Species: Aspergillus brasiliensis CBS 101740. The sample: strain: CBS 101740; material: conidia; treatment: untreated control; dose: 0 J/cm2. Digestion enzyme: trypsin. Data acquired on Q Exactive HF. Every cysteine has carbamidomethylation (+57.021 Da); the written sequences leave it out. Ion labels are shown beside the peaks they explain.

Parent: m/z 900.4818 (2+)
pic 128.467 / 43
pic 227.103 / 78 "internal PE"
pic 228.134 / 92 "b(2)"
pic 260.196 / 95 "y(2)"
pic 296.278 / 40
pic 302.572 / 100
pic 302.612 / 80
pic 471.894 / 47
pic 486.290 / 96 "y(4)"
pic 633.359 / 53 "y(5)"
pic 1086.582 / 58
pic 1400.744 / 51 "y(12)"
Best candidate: VQTATTLHDSLFPEIK - 90%
Modified residues: none
Theoretical neutral mass: 1798.9465 Da
Precursor mass error: +1.4 ppm
Share of listed intensity explained: 56%
Backbone bonds with an ion: 5 of 15
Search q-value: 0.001
From protein: Uncharacterized protein (ASPBRDRAFT_119451, A0A1L9USW0)
Protein positions: 726-741
Observed mass: 1798.949 Da